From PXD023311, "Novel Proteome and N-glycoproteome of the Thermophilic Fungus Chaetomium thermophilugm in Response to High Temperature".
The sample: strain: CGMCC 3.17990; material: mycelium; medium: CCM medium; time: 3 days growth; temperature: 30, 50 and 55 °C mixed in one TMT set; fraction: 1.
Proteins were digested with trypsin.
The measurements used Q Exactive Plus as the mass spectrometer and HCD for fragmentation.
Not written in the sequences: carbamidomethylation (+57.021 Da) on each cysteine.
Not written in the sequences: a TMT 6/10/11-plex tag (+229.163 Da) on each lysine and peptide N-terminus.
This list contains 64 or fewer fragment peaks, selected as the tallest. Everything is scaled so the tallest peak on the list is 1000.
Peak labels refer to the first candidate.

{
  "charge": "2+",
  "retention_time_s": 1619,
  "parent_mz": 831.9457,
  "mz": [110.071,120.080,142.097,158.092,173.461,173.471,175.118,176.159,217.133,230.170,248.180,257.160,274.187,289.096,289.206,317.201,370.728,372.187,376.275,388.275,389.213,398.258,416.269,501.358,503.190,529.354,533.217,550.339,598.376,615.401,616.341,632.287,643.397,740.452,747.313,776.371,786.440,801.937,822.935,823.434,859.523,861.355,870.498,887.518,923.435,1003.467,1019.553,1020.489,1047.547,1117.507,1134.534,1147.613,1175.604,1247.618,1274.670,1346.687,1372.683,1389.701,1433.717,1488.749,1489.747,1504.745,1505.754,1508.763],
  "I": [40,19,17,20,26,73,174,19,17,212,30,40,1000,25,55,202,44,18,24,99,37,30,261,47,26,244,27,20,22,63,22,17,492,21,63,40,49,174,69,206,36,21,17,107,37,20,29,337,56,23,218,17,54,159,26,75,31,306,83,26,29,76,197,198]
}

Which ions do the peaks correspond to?
* 120.080 = F immonium
* 158.092 = y1-NH3
* 175.118 = y1
* 230.170 = cleaved tag
* 257.160 = y2-NH3
* 274.187 = y2
* 289.096 = internal-CQ
* 289.206 = a1
* 317.201 = b1
* 372.187 = y3-NH3
* 388.275 = a2
* 389.213 = y3
* 398.258 = b2-H2O
* 416.269 = b2
* 501.358 = a3
* 503.190 = internal-CQVD
* 529.354 = b3
* 533.217 = internal-PFCQ
* 615.401 = a4
* 616.341 = y5
* 632.287 = internal-PFCQV
* 643.397 = b4
* 740.452 = b5
* 747.313 = internal-PFCQVD
* 776.371 = y6
* 822.935 = p-H2O 2+
* 823.434 = p-NH3 2+
* 859.523 = a6
* 870.498 = b6-NH3
* 887.518 = b6
* 923.435 = y7
* 1003.467 = y8-NH3
* 1019.553 = a7
* 1020.489 = y8
* 1047.547 = b7
* 1117.507 = y9-NH3
* 1134.534 = y9
* 1147.613 = a8
* 1175.604 = b8
* 1247.618 = y10
* 1274.670 = b9
* 1346.687 = y11
* 1372.683 = b10-NH3
* 1389.701 = b10

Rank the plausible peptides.
1. SVLNPFCQVDVR (almost certain, 99%)

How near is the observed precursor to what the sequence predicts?
m/z calculated: 831.9454. Resulting error: +0.4 ppm.